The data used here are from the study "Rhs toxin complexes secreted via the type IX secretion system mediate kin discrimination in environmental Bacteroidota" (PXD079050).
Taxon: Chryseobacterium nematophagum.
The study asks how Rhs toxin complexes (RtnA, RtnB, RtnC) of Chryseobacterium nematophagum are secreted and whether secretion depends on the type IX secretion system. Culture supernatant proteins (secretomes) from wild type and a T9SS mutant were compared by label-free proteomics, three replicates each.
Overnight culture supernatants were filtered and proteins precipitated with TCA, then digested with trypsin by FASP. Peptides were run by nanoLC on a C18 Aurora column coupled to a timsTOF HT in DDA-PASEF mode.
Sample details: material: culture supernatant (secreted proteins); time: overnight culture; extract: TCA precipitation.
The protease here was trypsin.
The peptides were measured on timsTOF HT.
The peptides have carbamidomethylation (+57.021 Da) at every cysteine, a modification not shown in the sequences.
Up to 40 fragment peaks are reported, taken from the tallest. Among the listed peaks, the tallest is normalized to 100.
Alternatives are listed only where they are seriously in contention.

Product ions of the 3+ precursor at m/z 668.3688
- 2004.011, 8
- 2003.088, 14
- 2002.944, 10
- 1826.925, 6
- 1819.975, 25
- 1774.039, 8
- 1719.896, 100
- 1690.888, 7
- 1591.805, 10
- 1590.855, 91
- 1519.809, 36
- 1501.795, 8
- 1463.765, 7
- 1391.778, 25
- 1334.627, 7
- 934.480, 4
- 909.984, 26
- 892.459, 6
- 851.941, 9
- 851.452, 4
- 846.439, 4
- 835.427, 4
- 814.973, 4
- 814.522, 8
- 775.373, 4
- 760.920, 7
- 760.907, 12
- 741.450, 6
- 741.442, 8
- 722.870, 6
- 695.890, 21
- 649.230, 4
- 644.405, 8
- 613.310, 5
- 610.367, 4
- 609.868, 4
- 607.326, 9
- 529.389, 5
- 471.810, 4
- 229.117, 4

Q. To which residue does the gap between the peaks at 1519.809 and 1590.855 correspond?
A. The difference is 71.046, which corresponds to alanine (A), residue mass 71.037.

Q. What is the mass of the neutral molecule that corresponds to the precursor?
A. 2002.085 Da, where the mass equals 3 times (m/z − 1.00728).

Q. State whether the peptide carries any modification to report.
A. Modifications to report: none.

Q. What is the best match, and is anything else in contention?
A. ALVEAEGDFEKAVDILRK
Estimated probability: 0.99

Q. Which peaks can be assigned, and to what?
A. 529.389 is y4; 644.405 is y5; 814.522 is y7; 471.810 is y8^2+; 609.868 is y10^2+; 695.890 is y12^2+; 1519.809 is y13; 1590.855 is y14; 1719.896 is y15; 909.984 is y16^2+; 613.310 is b6; 1501.795 is y13-H2O; 851.452 is y15-H2O^2+; 851.941 is y15-NH3^2+; 2003.088 is p; 229.117 is VE internal; 610.367 is y10^2+ isotope

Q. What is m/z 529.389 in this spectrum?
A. m/z 529.389: y4, the last 4 residues (ILRK), charge 1+.